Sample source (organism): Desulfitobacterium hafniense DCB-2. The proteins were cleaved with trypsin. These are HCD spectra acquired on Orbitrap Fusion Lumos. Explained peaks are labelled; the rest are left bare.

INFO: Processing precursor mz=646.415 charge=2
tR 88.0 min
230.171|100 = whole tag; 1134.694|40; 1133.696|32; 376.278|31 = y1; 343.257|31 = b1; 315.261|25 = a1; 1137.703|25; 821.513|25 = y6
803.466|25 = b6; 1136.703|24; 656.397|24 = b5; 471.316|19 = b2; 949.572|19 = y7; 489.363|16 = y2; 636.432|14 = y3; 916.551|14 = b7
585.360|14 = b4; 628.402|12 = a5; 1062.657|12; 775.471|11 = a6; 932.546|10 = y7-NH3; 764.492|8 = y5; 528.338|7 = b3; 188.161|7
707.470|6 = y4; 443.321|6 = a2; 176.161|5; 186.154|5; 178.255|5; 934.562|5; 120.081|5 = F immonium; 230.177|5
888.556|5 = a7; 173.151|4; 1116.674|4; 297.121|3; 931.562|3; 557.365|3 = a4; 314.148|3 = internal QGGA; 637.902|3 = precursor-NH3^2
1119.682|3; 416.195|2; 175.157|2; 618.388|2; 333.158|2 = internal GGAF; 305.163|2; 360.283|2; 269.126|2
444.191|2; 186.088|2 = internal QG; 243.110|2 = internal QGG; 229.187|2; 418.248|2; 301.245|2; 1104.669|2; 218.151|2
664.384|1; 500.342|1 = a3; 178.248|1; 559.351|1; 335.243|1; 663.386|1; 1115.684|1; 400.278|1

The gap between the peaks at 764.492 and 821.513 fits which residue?
Measured gap 57.021 versus residue mass 57.021: a match to glycine (G).

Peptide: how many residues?
Peptide length = 8 residues.

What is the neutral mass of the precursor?
Using (m/z − 1.00728) × 2, the mass is 1290.815 Da.

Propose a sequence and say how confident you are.
[TMT6plex]-LQGGAFLK[TMT6plex]
Match probability: 0.99
Close rivals: none found

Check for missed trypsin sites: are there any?
No missed cleavages.

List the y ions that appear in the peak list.
y1, y2, y3, y4, y5, y6 and y7.

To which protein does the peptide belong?
Flagellar protein FliL (Dhaf_4144, B8FTR0), residues 61 to 68.

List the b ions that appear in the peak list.
b1, b2, b3, b4, b5, b6 and b7.